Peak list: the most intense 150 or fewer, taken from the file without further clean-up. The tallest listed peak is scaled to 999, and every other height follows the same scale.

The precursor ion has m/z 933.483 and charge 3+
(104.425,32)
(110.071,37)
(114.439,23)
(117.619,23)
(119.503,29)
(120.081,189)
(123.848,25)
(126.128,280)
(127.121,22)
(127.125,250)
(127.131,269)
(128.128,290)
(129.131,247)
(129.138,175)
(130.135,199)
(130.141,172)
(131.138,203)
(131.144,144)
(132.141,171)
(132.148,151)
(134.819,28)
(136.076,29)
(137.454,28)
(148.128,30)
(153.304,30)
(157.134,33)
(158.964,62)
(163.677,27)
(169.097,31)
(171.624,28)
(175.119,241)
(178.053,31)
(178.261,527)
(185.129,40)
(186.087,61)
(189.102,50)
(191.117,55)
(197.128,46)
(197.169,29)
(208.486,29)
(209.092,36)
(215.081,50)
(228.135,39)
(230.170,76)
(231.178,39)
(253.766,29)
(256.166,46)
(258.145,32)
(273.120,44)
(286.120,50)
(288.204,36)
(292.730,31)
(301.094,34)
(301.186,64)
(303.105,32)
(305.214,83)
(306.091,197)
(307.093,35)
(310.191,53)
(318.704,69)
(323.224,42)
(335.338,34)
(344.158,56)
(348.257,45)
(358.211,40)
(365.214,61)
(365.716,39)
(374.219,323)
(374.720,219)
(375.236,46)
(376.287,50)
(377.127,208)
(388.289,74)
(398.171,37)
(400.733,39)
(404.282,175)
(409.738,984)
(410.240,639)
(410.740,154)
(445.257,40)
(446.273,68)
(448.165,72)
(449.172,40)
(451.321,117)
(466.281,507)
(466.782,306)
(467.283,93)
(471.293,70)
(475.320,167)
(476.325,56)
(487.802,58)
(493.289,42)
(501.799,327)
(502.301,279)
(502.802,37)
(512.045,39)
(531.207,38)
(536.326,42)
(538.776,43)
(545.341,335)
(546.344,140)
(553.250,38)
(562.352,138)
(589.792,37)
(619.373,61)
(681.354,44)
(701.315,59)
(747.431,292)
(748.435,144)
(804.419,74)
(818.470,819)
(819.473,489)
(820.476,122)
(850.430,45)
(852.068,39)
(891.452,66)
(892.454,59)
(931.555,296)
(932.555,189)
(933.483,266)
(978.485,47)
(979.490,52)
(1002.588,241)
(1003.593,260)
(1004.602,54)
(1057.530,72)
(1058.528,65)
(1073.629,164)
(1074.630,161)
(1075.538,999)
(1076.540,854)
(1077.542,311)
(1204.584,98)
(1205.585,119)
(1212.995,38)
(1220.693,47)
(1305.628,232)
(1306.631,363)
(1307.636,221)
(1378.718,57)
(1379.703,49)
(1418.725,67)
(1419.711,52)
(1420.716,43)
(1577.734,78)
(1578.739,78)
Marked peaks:
m/z 175.119: y1 +R
m/z 288.204: y2 +I
m/z 375.236: y3 +S
m/z 446.273: y4 +A
m/z 545.341: y5 +V
m/z 804.419: y8 +GSD
m/z 891.452: y9 +S
m/z 978.485: y10 +S
m/z 1075.538: y11 +P
m/z 1204.584: y12 +E
m/z 1305.628: y13 +T
m/z 1418.725: y14 +L
m/z 404.282: b1 +(+304.21)-V
m/z 475.320: b2 +A
m/z 562.352: b3 +S
m/z 619.373: b4 +G
m/z 747.431: b5 +Q
m/z 818.470: b6 +A
m/z 931.555: b7 +L
m/z 1002.588: b8 +A
m/z 1073.629: b9 +A
m/z 1220.693: b10 +F
m/z 358.211: y3-17
m/z 1057.530: y11-18
m/z 376.287: a1
m/z 933.483: precursor^3
m/z 157.134: internal-AL-28
m/z 185.129: internal-AL
m/z 186.087: internal-GQ
m/z 256.166: internal-ALA
m/z 258.145: internal-VAS
m/z 273.120: internal-SGQ
m/z 344.158: internal-ASGQ
m/z 531.207: internal-PSSGSD
m/z 120.081: imm F
m/z 305.214: tag ion
m/z 126.128: tag reporter
m/z 127.121: tag reporter
m/z 127.125: tag reporter
m/z 127.131: tag reporter
m/z 128.128: tag reporter
m/z 129.131: tag reporter
m/z 129.138: tag reporter
m/z 130.135: tag reporter
m/z 130.141: tag reporter
m/z 131.138: tag reporter
m/z 131.144: tag reporter
m/z 132.141: tag reporter
m/z 132.148: tag reporter
m/z 476.325: b2 M+1
m/z 546.344: y5 M+1
m/z 748.435: b5 M+1
m/z 819.473: b6 M+1
m/z 820.476: b6 M+2
m/z 892.454: y9 M+1
m/z 932.555: b7 M+1
m/z 979.490: y10 M+1
m/z 1003.593: b8 M+1
m/z 1004.602: b8 M+2
m/z 1058.528: y11-18 M+1
m/z 1074.630: b9 M+1
m/z 1076.540: y11 M+1
m/z 1077.542: y11 M+2
m/z 1205.585: y12 M+1
m/z 1306.631: y13 M+1
m/z 1307.636: y13 M+2
Proposed sequence: (+304.21)-VASGQALAAFC(+57.02)LTEPSSGSDVASIR 0.99
Calculated mass: 2797.4241 Da | Share of listed intensity explained: 61% | Cleavages seen: 22 of 24 | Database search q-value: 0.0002 | Species: Mus musculus | Precursor neutral mass: 2797.427 Da | Order taken from the database: G18-D20

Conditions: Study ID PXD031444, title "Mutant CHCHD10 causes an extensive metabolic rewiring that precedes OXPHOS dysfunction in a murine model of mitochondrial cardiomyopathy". Taxon: Mus musculus. Sample details: material: heart. Cleavage enzyme: trypsin. Instrument = Orbitrap Fusion Lumos; fragmentation = HCD.